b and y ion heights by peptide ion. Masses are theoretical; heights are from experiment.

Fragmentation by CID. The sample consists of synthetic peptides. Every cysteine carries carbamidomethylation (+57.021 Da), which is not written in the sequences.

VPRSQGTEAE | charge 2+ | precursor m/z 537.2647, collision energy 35
974.454 = 3 y9
926.469 = 45 b9
877.401 = 4 y8
855.432 = 67 b8
726.389 = 39 b7
721.300 = 9 y7
634.268 = 6 y6
625.342 = 11 b6
568.320 = 34 b5
506.209 = 12 y5
487.731 = 70 y9^2
463.738 = 100 b9^2
449.188 = 8 y4
439.204 = 1 y8^2
428.220 = 22 b8^2
363.698 = 2 b7^2
353.230 = 10 b3
348.140 = 9 y3
284.664 = 2 b5^2
219.098 = 42 y2

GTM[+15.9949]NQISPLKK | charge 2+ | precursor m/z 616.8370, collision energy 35
1086.561 = 20 b10
958.466 = 15 b9
927.562 = 30 y8
845.382 = 10 b8
813.519 = 15 y7
748.329 = 15 b7
685.461 = 55 y6
661.297 = 10 b6
588.326 = 15 y10^2
572.377 = 100 y5
548.213 = 15 b5
543.784 = 5 b10^2
537.802 = 65 y9^2
485.345 = 75 y4
420.155 = 5 b4
275.208 = 10 y2

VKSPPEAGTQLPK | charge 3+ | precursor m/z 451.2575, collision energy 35
843.457 = 4 y8
766.409 = 2 b8
714.414 = 40 y7
709.388 = 17 b7
643.377 = 75 y6
638.351 = 71 b6
626.848 = 23 y12^2
603.330 = 10 b12^2
586.356 = 27 y5
562.801 = 100 y11^2
554.803 = 44 b11^2
519.285 = 6 y10^2
498.261 = 10 b10^2
485.308 = 15 y4
470.759 = 4 y9^2
434.232 = 12 b9^2
412.255 = 12 b4
383.708 = 21 b8^2
357.711 = 52 y7^2
357.250 = 12 y3
355.198 = 75 b7^2
322.192 = 19 y6^2
319.679 = 81 b6^2
315.203 = 4 b3
293.682 = 6 y5^2
255.158 = 10 b5^2
244.166 = 33 y2
228.171 = 50 b2
147.113 = 4 y1